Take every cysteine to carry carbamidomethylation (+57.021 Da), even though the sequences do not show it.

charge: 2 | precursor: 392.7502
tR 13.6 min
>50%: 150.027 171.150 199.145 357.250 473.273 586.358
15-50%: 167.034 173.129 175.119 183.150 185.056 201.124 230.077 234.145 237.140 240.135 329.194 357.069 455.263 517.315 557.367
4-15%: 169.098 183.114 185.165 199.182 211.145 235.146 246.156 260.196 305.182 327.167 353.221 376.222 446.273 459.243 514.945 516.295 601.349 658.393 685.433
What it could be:
#1 VVLPAASK, probability 99%
Mods: none | Chemical formula: C36H65N9O10 | Calculated mass: 783.4854 Da | Precursor mass error: +0.5 ppm | Matched intensity: 52% | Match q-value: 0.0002 | Source protein: Phosphatidylinositol/phosphatidylcholine transfer protein SFH2-like (LOC104220225, A0A1U7VSM6) | Precursor neutral mass: 783.486 Da | Residues the ladder does not order: S7-K8
Assigned peaks: 234.145 is y2+ +SK, 305.182 is y3+ +A, 376.222 is y4+ +A, 473.273 is y5+ +P, 237.140 is y5++, 586.358 is y6+ +L, 685.433 is y7+ +V, 199.145 is b2+ +VV, 455.263 is y5-H2O+, 171.150 is a2+, 169.098 is int. PA, 183.150 is int. LP-CO, 211.145 is int. LP, 240.135 is int. PAA, 327.167 is int. PAAS, 353.221 is int. LPAA

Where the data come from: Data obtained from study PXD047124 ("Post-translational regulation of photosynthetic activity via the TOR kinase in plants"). Organism: Nicotiana benthamiana. Proteolytic enzyme: trypsin. Instrument: Q Exactive (fragmentation by HCD).